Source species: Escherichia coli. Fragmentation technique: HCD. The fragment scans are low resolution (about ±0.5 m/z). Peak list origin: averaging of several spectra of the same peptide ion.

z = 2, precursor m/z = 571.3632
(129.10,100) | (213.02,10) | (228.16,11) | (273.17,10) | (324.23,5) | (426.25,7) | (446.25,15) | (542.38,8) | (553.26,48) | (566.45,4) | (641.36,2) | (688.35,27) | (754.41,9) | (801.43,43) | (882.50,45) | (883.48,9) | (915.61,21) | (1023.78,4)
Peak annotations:
mz,ion
129.10,y1-H2O+
882.50,b8+
801.43,y7+
688.35,y6+
446.25,y4+
228.16,b2+
883.48,b8+ 13C
542.38,y5-NH3+
426.25,a4+
324.23,b3-NH3+
566.45,b5-NH3+
Rank 1: KVLLEIADLK
Confidence in the match: 0.99
Next best: none found
Modified residues: none
Chemical formula: C53H96N12O15
Bonds covered: 5 of 9
Organism: Escherichia coli